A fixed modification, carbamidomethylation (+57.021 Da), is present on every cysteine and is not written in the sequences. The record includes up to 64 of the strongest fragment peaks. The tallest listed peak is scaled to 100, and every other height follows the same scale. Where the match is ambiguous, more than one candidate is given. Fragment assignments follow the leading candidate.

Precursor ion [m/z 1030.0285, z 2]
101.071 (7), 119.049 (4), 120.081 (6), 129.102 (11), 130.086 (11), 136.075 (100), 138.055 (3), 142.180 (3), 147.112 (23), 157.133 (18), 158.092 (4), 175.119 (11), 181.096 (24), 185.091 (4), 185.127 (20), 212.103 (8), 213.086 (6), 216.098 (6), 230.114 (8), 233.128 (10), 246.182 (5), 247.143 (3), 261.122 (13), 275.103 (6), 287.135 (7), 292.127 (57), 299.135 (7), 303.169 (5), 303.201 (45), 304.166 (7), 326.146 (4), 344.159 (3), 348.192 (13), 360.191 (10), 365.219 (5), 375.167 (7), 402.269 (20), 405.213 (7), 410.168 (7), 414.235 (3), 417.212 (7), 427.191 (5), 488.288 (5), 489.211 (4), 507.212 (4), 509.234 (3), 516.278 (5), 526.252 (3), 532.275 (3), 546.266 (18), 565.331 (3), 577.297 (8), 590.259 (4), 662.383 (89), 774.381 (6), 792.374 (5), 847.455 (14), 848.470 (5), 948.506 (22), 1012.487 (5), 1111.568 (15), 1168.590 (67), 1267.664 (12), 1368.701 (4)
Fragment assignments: Q immonium (101.071); y_1-H2O (129.102); y_1-NH3 (130.086); Y immonium (136.075); y_1 (147.112); a_2 (157.133); b_2 (185.127); int QT-H2O (212.103); int TN (216.098); int QT (230.114); int PY-CO (233.128); y_2 (246.182); int PY (261.122); int TGQ (287.135); int YQ (292.127); y_3 (303.201); b_3 (348.192); int PYV (360.191); y_4 (402.269); int LYQ (405.213); int PYVG (417.212); int PYVGV (516.278); y_5 (565.331); b_5 (577.297); y_6 (662.383); b_7-H2O (774.381); b_7 (792.374); y_8 (847.455); y_9 (948.506); y_10 (1111.568); y_11 (1168.590); y_12 (1267.664); y_13 (1368.701)
Interpretation: ALYQTNTVGYTGQPYVGVK - 0.99
Elemental formula: C94H143N23O29 | Precursor error: +0.1 ppm | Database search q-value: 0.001 | Measured neutral mass: 2058.042 Da | Residues whose order the peaks leave open: A1-L2, Q4-T5, G12-Q13

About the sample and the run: Enzyme: trypsin. Mass spectrometer: Q Exactive. Charge deconvolution was applied to those fragments whose charge was readable.